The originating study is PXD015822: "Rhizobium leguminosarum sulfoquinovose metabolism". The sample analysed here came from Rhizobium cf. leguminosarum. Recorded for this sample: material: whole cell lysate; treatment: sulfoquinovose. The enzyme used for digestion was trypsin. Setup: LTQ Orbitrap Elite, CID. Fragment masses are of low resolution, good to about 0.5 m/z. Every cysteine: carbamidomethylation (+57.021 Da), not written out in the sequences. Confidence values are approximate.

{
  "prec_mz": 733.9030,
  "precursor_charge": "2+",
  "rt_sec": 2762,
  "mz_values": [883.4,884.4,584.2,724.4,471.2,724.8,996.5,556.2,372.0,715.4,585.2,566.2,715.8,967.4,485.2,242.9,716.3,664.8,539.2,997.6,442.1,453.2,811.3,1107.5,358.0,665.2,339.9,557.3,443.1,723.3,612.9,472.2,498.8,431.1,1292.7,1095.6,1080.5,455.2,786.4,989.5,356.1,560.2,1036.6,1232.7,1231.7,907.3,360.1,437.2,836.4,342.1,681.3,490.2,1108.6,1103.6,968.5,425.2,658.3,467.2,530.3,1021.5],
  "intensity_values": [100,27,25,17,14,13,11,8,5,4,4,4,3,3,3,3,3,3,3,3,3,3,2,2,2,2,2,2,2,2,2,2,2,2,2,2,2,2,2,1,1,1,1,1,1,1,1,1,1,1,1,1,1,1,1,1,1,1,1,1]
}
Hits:
- LEEVIPAGQVAGQR, 99%
Precursor error: +1.7 ppm | Backbone bonds with an ion: 7 of 13 | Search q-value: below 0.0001 | Residues whose order the peaks leave open: L1-E3, P6-A7, G8-Q9, G12-R14
Ion assignments:
* 530.3 = y5
* 715.4 = y7
* 883.4 = y9
* 442.1 = y9^2+
* 996.5 = y10
* 372.0 = b3
* 471.2 = b4
* 584.2 = b5
* 1036.6 = b10
* 1107.5 = b11
* 453.2 = b4-H2O
* 566.2 = b5-H2O
* 556.2 = a5
* 724.4 = a7
* 724.8 = p-H2O^2+
* 472.2 = b4 iso1
* 585.2 = b5 iso1
* 884.4 = y9 iso1
* 997.6 = y10 iso1
* 1108.6 = b11 iso1